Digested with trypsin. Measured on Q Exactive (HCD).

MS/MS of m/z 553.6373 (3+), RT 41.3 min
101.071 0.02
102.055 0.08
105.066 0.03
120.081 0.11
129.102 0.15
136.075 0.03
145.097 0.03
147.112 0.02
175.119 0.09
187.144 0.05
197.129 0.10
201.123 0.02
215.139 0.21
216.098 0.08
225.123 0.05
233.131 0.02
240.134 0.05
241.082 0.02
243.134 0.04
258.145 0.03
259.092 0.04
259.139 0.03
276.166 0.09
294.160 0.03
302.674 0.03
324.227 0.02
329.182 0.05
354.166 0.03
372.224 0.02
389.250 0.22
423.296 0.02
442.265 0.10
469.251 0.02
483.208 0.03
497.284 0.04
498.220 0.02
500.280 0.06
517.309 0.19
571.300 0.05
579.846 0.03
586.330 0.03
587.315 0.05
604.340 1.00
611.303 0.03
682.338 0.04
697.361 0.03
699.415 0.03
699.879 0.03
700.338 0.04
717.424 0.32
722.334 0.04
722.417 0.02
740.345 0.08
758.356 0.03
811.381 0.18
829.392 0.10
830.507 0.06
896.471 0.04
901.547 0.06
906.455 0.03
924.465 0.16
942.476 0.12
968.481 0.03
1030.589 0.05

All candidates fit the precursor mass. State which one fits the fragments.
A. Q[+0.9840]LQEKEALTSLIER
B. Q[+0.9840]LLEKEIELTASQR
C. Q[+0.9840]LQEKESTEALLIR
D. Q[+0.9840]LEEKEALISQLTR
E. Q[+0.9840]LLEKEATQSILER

D
b and y ions matched in the spectrum: 2 for A, 2 for B, 2 for C, 15 for D and 2 for E.

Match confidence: very strong
Peak labels: 101.07 -> Imm-Q | 102.06 -> a1 | 175.12 -> y1 | 201.12 -> int. IS | 215.14 -> a2 | 216.10 -> int. SQ | 225.12 -> b2-H2O | 240.13 -> int. EK-H2O | 241.08 -> int. EE-H2O | 243.13 -> b2 | 258.15 -> int. EK | 259.09 -> int. EE | 259.14 -> y2-NH3 | 276.17 -> y2 | 294.16 -> y5-NH3 2+ | 302.67 -> y5 2+ | 329.18 -> int. KEA | 354.17 -> b3-H2O | 372.22 -> y3-NH3 | 389.25 -> y3 | 442.27 -> int. KEAL | 483.21 -> b4-H2O | 500.28 -> y4-NH3 | 517.31 -> y4 | 579.85 -> y10 2+ | 586.33 -> y5-H2O | 587.32 -> y5-NH3 | 604.34 -> y5 | 611.30 -> b5-H2O | 699.42 -> y6-H2O | 699.88 -> y12-H2O 2+ | 717.42 -> y6 | 740.35 -> b6-H2O | 758.36 -> b6 | 811.38 -> b7-H2O | 829.39 -> b7 | 830.51 -> y7 | 901.55 -> y8 | 924.47 -> b8-H2O | 942.48 -> b8 | 1030.59 -> y9